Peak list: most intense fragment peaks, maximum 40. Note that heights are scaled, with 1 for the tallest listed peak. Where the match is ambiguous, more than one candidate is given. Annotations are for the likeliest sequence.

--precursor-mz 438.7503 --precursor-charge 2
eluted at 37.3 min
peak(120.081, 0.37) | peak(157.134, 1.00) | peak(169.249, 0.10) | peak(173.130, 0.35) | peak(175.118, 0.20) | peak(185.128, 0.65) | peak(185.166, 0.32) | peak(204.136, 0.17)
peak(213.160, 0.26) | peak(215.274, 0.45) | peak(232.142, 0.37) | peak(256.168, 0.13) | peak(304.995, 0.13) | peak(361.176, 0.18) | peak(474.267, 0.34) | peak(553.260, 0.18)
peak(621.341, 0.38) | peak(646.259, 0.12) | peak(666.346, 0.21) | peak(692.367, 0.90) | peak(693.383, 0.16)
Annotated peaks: 175.118 = y1 +R; 232.142 = y2 +G; 361.176 = y3 +E; 474.267 = y4 +I; 621.341 = y5 +F; 692.367 = y6 +A; 185.128 = b2 +AL; 256.168 = b3 +A; 157.134 = a2; 120.081 = F immonium
Proposed peptide: ALAFIEGR
Estimated probability: 0.99
Chemical formula: C40H65N11O11
Calculated monoisotopic mass: 875.4865 Da
Precursor error: -0.5 ppm
Explained intensity: 65%
Bond coverage: 6 of 7
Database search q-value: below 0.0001
Protein: Phosphoserine phosphatase SerB1 (serB1, P9WGJ3)
Protein positions: 119-126
Residues whose order the peaks leave open: A1-L2

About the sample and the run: organism=Mycobacterium tuberculosis. The sample: material: cells; medium: Middlebrook 7H9 with OADC; extract: whole-cell lysate, in-gel trypsin digest. Digestion enzyme: trypsin. Data were collected on Q Exactive.